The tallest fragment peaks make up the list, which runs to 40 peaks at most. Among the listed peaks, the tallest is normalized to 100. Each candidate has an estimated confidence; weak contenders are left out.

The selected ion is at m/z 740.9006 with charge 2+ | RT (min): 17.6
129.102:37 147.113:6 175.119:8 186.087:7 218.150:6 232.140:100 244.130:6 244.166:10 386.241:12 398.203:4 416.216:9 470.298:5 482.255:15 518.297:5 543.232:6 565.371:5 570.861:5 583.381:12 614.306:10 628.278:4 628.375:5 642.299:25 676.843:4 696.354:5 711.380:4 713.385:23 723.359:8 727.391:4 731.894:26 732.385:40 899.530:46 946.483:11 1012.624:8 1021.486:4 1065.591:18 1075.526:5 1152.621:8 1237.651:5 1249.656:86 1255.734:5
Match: KFIEPYRVTDGR
Estimated probability: 90%
Modified residues: none
Error: +2.2 ppm
Explained intensity: 48%
Protein match: Polyphosphate kinase-2-related domain-containing protein (Amuc_0478, B2UNU6)
Position in protein: 14-25
Taxon: Akkermansia muciniphila
Precursor neutral mass: 1479.787 Da
Stretches of unproven order: K1-E4, P5-D10
Ion assignments: 175.119: y1; 232.140: y2; 482.255: y8²⁺; 518.297: b4; 1249.656: b10; 946.483: y8-NH3; 1075.526: y9-NH3; 731.894: p-H2O²⁺; 732.385: p-NH3²⁺

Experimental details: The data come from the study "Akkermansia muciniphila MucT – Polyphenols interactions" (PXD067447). The sample derives from Akkermansia muciniphila ATCC BAA-835. Cell pellets lysed by sonication in Tris buffer, proteins reduced, alkylated and trypsin digested; peptides analysed by nanoLC-MS/MS on an nLC1000 with an Orbitrap Exploris 480. Sample details: strain: MucT (ATCC BAA-835); material: cells; medium: basal medium; treatment: vehicle control; time: 12 h. The proteins were cleaved with trypsin. Tandem mass spectra were obtained on Orbitrap Exploris 480 by means of HCD fragmentation.